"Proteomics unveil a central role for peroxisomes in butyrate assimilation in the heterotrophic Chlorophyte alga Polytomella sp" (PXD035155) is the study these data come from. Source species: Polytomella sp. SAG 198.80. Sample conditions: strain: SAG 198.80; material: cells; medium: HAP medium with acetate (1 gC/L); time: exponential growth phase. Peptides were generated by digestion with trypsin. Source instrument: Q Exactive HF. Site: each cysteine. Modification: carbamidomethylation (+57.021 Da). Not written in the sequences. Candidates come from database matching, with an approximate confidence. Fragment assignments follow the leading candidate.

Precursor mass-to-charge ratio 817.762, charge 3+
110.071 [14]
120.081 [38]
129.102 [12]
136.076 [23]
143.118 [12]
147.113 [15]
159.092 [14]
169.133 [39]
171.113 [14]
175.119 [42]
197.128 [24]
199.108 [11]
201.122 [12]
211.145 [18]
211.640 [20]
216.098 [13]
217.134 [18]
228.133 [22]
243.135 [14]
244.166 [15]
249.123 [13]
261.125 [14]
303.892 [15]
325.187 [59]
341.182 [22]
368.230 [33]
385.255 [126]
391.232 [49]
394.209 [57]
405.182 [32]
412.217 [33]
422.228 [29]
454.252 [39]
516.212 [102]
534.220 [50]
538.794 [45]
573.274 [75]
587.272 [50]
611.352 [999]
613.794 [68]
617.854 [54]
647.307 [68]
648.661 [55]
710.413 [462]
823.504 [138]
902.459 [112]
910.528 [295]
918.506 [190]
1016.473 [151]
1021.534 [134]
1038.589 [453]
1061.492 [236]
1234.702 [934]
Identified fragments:
internal-GL-CO 143.12
internal-VP-CO 169.13
internal-GL 171.11
y1 175.12
internal-VP 197.13
internal-SL 201.12
internal-PL 211.15
internal-QS 216.10
internal-LN 228.13
internal-LE 243.14
internal-LM(+15.99) 261.13
internal-PVQ 325.19
y3-NH3 368.23
y3 385.26
internal-SGLM(+15.99) 405.18
internal-PVQS 412.22
b5-H2O 516.21
b5 534.22
y5 611.35
y11^2+ 617.85
b6 647.31
y6 710.41
y7 823.50
y8 910.53
y9 1038.59
y11 1234.70
Interpretation: ESGLM(+15.99)LELNDVPVQSLVPEPLR (0.90)
Elemental formula: C107H179N27O36S
Share of listed intensity explained: 73%
Cleavages seen: 10 of 21
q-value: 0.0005
Measured neutral mass: 2450.264 Da
Order not shown by the fragments: E1-M5, E7-V11, P12-V13, P18-E19, P20-L21